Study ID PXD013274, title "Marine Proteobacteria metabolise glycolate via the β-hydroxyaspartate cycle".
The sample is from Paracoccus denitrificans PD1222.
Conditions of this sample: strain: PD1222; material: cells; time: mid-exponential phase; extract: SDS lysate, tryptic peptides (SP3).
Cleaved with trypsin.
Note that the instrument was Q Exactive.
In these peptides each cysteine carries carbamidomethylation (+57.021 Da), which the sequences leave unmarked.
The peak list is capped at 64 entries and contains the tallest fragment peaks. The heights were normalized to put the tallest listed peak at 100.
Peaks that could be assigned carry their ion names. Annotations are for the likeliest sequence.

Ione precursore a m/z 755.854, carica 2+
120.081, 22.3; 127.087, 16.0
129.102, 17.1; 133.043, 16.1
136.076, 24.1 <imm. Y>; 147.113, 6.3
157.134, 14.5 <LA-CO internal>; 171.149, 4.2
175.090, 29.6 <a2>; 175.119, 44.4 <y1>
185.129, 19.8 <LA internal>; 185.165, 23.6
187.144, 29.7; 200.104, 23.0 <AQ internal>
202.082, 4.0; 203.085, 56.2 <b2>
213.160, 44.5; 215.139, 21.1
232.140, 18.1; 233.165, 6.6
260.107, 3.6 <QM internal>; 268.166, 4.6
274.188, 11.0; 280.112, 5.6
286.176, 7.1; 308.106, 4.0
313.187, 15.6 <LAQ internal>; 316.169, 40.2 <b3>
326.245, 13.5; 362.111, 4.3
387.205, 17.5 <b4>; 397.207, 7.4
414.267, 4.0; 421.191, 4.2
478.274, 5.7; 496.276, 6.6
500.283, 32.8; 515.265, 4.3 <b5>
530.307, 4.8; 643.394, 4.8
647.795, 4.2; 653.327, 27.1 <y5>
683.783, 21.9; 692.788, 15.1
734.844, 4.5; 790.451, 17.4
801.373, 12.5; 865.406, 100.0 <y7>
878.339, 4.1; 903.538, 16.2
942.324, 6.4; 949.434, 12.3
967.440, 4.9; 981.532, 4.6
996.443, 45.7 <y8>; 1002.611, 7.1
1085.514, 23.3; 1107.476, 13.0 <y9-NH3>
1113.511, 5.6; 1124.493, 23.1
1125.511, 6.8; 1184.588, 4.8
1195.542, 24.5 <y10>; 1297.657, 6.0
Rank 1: AMLAQMPDSYLDR (0.99)
Monoisotopic mass: 1509.6956 Da | Order not fixed by the main ion series: A1-M2, P7-D8, S9-D12